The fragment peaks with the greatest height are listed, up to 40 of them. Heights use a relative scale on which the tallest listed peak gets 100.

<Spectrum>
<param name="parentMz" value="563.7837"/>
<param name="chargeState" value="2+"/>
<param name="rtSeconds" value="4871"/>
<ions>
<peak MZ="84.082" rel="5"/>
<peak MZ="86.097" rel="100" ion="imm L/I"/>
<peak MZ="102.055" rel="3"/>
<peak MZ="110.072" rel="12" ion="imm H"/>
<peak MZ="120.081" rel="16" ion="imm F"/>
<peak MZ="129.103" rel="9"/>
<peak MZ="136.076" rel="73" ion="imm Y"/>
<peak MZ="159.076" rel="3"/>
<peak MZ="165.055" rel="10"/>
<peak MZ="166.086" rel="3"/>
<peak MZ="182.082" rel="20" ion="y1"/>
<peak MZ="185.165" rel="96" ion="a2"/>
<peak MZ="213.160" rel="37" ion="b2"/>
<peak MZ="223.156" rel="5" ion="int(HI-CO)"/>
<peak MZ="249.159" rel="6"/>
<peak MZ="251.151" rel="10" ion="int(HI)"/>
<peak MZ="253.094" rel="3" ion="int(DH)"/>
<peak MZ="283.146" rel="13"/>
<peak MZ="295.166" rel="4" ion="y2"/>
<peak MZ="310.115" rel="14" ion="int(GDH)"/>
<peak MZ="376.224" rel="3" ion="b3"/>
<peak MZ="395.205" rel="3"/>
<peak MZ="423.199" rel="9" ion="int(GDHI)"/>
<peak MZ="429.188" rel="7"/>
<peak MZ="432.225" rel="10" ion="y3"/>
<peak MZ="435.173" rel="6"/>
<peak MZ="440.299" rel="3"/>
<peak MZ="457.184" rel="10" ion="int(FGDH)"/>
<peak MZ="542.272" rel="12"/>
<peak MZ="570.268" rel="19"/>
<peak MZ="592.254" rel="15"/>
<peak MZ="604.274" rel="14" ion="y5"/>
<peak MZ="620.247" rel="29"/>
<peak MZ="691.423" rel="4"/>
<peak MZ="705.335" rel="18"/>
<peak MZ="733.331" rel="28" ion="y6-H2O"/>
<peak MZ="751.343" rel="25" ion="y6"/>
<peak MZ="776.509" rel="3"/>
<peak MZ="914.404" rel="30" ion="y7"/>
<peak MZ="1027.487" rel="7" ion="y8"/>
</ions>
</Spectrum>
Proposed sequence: VLYFGDHIY (75%); else VLYFGDHLY (25%)
The sequence fits with Ile and with Leu.

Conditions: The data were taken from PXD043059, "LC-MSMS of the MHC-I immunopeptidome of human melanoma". The biological material was derived from Homo sapiens. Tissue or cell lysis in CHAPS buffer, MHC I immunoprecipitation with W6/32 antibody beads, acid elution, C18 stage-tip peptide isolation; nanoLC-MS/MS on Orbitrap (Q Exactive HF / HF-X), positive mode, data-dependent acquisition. The sample: extract: MHC class I immunoprecipitated peptides. The spectra come from peptides that were not subjected to protease digestion.